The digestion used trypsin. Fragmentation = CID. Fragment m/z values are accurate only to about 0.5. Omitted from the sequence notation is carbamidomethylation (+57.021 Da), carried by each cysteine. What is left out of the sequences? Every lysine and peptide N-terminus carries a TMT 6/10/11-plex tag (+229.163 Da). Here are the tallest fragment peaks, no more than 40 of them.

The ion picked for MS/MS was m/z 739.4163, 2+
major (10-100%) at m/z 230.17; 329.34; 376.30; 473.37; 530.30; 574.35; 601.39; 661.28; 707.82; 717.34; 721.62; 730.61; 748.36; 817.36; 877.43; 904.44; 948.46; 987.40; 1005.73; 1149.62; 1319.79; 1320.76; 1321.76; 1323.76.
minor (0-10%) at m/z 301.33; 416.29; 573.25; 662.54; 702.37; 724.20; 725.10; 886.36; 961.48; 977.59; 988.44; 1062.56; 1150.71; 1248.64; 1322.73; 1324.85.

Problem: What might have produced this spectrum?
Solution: VSNAESSTPK
Certainty: firm, 99%

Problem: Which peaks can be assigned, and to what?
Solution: y1 (376.30), y2 (473.37), y3 (574.35), y4 (661.28), y5 (748.36), y6 (877.43), y7 (948.46), y8 (1062.56), y9 (1149.62), b1 (329.34), b2 (416.29), b3 (530.30), b4 (601.39), b6 (817.36), b7 (904.44), b7-H2O (886.36), b8-H2O (987.40), a1 (301.33), a4 (573.25), a5 (702.37), a8 (977.59), precursor-H2O 2+ (730.61), y9 13C (1150.71)

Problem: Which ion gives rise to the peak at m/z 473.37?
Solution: Peak at m/z 473.37, assigned y2: the last 2 residues (PK), charge 1+.